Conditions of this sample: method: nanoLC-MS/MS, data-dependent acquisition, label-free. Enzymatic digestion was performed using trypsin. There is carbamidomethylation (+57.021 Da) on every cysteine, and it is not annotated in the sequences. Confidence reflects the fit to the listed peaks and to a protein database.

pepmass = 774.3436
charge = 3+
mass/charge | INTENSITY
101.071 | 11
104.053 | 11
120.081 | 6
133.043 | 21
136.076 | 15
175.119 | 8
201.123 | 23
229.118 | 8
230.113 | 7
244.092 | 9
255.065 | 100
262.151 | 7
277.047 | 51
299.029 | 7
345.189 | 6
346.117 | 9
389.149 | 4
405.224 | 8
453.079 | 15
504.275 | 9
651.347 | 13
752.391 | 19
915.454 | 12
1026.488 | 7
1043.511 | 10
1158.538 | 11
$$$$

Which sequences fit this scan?
DLCGQSATQAMDQYTFELSR
Posterior probability: 0.99

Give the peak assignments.
175.119 → y1
262.151 → y2
504.275 → y4
651.347 → y5
752.391 → y6
915.454 → y7
1043.511 → y8
1158.538 → y9
229.118 → b2
389.149 → b3
1026.488 → y8-NH3
201.123 → a2
230.113 → internal TQ
244.092 → internal DQ
346.117 → internal CGQ
101.071 → imm(Q)
104.053 → imm(M)
120.081 → imm(F)
133.043 → imm(C(cam))
136.076 → imm(Y)

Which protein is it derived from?
Vitamin D-binding protein (Gc, P04276), residues 333 to 352.

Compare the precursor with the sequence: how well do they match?
Expected m/z 774.3439; deviation -0.4 ppm.

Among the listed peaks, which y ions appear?
y1, y2, y4, y5, y6, y7, y8 and y9.

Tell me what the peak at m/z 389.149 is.
m/z 389.149 is assigned as b3, that is, the first 3 residues (DLC), charge 1+.